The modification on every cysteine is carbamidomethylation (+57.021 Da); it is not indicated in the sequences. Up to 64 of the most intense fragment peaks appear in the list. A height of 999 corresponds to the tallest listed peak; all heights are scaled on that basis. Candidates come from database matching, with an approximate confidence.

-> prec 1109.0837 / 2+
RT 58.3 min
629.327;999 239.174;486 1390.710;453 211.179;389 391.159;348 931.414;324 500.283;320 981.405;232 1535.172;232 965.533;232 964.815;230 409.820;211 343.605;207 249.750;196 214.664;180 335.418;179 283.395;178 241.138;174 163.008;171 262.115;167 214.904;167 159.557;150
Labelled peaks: 965.533 [y8+]; 1390.710 [y13+]; 239.174 [b2+]; 500.283 [b4+]; 629.327 [b5+]; 211.179 [a2+]; 262.115 [internal FN]; 391.159 [internal FNE]
ID: [Delta:H(2)C(2)]-VLFNEVVPEAAGYINDVLTK (confidence 40%) / something else (confidence 60%)
Precursor neutral mass: 2216.153 Da

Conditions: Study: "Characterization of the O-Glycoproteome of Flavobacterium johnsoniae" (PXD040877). The origin of the sample is Flavobacterium johnsoniae UW101. The protease here was trypsin. Source instrument: Orbitrap Fusion Lumos.